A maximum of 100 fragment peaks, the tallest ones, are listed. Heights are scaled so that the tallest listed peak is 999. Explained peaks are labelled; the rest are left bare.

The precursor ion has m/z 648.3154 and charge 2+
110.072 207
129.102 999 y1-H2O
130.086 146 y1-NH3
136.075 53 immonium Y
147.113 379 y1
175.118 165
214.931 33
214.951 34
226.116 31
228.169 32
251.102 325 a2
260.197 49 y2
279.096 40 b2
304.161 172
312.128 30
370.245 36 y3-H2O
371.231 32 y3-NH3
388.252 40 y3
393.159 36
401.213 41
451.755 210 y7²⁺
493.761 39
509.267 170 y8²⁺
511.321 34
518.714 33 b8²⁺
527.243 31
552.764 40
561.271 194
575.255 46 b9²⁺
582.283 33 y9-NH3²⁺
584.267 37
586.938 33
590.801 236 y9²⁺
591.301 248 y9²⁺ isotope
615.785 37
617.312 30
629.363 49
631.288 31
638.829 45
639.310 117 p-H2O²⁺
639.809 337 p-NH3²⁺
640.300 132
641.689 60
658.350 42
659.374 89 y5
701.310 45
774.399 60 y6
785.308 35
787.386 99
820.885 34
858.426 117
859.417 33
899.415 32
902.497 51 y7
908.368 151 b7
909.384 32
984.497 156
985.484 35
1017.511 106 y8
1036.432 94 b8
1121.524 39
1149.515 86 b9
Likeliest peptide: DYDKDRDQLK [very high, 99%]
Modifications: none | Formula: C54H86N16O21 | Theoretical neutral mass: 1294.6153 Da | Intensity explained: 65% | From protein: DNA replication licensing factor MCM7 (100122006, A0A7M7G6Y0) | Residues: 8-17 | Organism: Nasonia vitripennis | Measured neutral mass: 1294.616 Da | Stretches of unproven order: R6-D7

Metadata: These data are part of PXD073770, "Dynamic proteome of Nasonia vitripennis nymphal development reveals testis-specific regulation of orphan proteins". The sample is from Nasonia vitripennis. Peptides were produced with trypsin as the protease. Instrument = Q Exactive HF.